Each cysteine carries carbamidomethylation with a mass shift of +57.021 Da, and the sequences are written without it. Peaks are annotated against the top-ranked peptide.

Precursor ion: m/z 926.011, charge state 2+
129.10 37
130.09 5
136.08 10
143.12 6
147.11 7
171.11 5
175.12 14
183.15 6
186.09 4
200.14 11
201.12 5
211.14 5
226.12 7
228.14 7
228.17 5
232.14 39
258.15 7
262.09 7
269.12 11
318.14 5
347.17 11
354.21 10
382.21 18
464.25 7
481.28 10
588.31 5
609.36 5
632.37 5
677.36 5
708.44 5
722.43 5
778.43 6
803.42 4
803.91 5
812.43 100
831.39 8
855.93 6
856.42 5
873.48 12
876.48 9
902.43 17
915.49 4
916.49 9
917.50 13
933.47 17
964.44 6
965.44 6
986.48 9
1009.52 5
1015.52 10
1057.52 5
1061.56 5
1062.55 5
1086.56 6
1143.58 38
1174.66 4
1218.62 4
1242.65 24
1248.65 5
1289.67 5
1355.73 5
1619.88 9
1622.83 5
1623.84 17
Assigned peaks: {"y1": 175.12, "y2": 232.14, "y6": 588.31, "y8": 831.39, "y9": 902.43, "y10": 1015.52, "y11": 1086.56, "y12": 1143.58, "y13": 1242.65, "y14": 1355.73, "y17": 1623.84, "y17^2+": 812.43, "y18^2+": 876.48, "b2": 228.17, "b7": 708.44, "b17": 1619.88, "y17-H2O^2+": 803.42, "y17-NH3^2+": 803.91, "b2-NH3": 211.14, "prec-NH3^2+": 917.50, "int. GL-CO": 143.12, "int. GL": 171.11, "int. AN": 186.09, "int. NI-CO": 200.14, "int. NI": 228.14, "int. PGN": 269.12, "int. PGNI": 382.21, "int. PGNIV": 481.28}
Possible sequences:
* VKPGNIVGAIANES[Formyl]GLAGR	very likely
Elemental formula: C79H135N25O26; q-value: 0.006; Observed mass: 1850.007 Da; Residues whose order the peaks leave open: P3-N5, N12-E13, S14-A17

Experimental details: Proteins were digested with trypsin. Recorded with HCD fragmentation (instrument: Q Exactive).